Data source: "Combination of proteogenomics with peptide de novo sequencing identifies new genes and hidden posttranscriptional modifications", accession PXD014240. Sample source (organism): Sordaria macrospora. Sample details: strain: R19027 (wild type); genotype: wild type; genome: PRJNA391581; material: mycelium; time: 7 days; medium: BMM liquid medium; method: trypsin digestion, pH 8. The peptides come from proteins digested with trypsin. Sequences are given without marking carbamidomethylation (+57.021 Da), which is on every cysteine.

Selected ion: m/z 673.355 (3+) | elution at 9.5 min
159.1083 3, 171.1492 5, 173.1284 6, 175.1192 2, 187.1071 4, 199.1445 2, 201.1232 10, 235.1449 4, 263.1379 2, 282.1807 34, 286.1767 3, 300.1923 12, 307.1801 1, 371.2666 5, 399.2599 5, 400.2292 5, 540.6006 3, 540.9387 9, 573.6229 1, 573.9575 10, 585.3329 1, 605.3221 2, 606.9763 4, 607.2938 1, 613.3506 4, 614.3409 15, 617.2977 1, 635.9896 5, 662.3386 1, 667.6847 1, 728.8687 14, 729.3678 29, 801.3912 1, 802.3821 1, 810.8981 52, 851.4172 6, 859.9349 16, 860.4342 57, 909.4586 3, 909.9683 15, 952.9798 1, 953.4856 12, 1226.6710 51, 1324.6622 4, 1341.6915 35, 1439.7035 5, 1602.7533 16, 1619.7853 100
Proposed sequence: LSVVYDDGGNKKEGRPAGR
Estimated confidence: 99%
Lower-ranked matches: none close
Modifications: none
Chemical formula: C85H140N28O29
Monoisotopic mass: 2017.0341 Da
Cleavages seen: 11 of 18
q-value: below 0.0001
Peak assignments:
159.1083 3 none, 171.1492 5 internal VV-CO, 173.1284 6 a2, 175.1192 2 y1, 187.1071 4 internal SV, 199.1445 2 internal VV, 201.1232 10 b2, 235.1449 4 internal VY-CO, 263.1379 2 internal VY, 282.1807 34 b3-H2O, 286.1767 3 internal SVV, 300.1923 12 b3, 307.1801 1 y6^2, 371.2666 5 a4, 399.2599 5 b4, 400.2292 5 y4, 540.6006 3 none, 540.9387 9 none, 573.6229 1 y16^3, 573.9575 10 none, 585.3329 1 y11^2, 605.3221 2 y12-NH3^2, 606.9763 4 none, 607.2938 1 none, 613.3506 4 y6, 614.3409 15 none, 617.2977 1 none, 635.9896 5 none, 662.3386 1 y13-H2O^2, 667.6847 1 prec-NH3^3, 728.8687 14 y14^2, 729.3678 29 none, 801.3912 1 b15-NH3^2, 802.3821 1 none, 810.8981 52 none, 851.4172 6 y16-NH3^2, 859.9349 16 y16^2, 860.4342 57 none, 909.4586 3 y17^2, 909.9683 15 none, 952.9798 1 y18^2, 953.4856 12 none, 1226.6710 51 y12, 1324.6622 4 y13-NH3, 1341.6915 35 y13, 1439.7035 5 y14-NH3, 1602.7533 16 y15-NH3, 1619.7853 100 y15